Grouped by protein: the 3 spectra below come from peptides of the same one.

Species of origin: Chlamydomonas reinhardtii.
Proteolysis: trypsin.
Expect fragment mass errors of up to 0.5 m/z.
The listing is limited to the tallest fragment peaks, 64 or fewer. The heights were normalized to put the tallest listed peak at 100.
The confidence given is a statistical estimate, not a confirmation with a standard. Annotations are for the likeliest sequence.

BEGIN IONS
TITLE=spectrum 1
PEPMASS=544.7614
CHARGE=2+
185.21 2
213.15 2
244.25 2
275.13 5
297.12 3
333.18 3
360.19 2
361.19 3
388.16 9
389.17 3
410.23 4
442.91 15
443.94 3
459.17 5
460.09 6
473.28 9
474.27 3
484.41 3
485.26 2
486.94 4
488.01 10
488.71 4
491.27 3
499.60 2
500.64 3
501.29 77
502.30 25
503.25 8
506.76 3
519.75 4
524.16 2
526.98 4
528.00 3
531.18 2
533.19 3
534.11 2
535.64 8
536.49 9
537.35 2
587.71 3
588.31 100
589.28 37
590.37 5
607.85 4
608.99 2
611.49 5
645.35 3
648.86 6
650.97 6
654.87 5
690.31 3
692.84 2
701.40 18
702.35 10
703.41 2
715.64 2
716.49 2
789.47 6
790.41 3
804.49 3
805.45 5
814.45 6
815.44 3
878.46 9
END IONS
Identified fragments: 491.27 y5; 588.31 y6 +P; 701.40 y7 +L; 814.45 y8 +L; 488.01 y9^2+ +C[Carbamidomethyl]; 275.13 b3 +GGC[Carbamidomethyl]; 388.16 b4 +L; 501.29 b5 +L; 360.19 a4; 473.28 y5-H2O or a5; 389.17 b4 iso1; 502.30 b5 iso1; 589.28 y6 iso1; 702.35 y7 iso1; 815.44 y8 iso1
Peptide call: GGC[Carbamidomethyl]LLPDGSGR, confident

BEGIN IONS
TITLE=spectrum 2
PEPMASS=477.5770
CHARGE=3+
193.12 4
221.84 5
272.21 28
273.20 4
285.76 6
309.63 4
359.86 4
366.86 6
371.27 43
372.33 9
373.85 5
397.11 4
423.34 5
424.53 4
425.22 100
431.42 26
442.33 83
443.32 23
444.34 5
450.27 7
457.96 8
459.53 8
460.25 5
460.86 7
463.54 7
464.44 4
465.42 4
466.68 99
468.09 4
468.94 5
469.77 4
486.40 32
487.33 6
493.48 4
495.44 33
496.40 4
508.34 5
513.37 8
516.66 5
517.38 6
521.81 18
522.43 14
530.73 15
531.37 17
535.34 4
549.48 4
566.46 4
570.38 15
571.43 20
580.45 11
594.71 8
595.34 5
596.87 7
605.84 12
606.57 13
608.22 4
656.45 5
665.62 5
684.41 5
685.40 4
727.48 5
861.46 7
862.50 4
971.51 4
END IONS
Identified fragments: 272.21 y2 +PR; 371.27 y3 +V; 442.33 y4 +A; 513.37 y5 +A; 570.38 y6 +G; 285.76 y6^2+; 549.48 y10^2+; 605.84 y11^2+ +L; 373.85 b6^2+; 861.46 b7 +D; 431.42 b7^2+; 459.53 b8^2+ +G; 495.44 b9^2+ +A; 530.73 b10^2+ +A; 580.45 b11^2+ +V; 971.51 b9-H2O; 486.40 b9-H2O^2+; 521.81 b10-H2O^2+; 193.12 a2; 571.43 b11-H2O^2+ or a5; 372.33 y3 iso1; 862.50 b7 iso1
Peptide call: GYLHQFDGAAVPR, confident

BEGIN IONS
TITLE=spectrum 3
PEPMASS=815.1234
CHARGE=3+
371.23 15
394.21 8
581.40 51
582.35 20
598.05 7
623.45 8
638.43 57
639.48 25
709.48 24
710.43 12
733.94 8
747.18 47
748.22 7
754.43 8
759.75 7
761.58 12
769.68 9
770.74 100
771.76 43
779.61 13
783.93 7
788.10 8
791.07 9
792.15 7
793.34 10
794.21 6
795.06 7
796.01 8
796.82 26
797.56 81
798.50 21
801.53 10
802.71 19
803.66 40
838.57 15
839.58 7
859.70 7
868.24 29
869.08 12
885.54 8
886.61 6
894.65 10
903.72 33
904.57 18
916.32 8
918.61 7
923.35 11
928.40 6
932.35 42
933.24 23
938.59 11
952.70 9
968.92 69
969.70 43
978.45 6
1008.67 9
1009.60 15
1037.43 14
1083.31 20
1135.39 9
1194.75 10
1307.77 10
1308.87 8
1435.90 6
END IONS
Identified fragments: 371.23 y3 +PVR; 581.40 y5 +PL; 638.43 y6 +G; 709.48 y7 +A; 838.57 y8 +E; 1008.67 y10 +GL; 797.56 b8; 1009.60 b10 +PD; 1194.75 b12 +NA; 598.05 b12^2+; 1307.77 b13 +I; 1435.90 b14 +Q; 747.18 b15^2+ +G; 803.66 b16^2+ +L; 868.24 b17^2+ +E; 903.72 b18^2+ +A; 932.35 b19^2+ +G; 1037.43 b21^2+ +PL; 1135.39 b23^2+ +PV; 894.65 b9 or b18-H2O^2+; 582.35 y5 iso1; 639.48 y6 iso1; 710.43 y7 iso1; 798.50 b8 iso1; 839.58 y8 iso1; 1308.87 b13 iso1
Peptide call: LLGLLDTAPDNAIQGLEAGPLPVR, confident

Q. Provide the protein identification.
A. Peptidase M11 gametolysin domain-containing protein (CHLRE_17g708450v5, A0A2K3CPF9).

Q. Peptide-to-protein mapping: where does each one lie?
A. GGCLLPDGSGR (83-93), GYLHQFDGAAVPR (586-598), LLGLLDTAPDNAIQGLEAGPLPVR (608-631).

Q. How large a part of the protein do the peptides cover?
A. 6% (48 of 798 residues).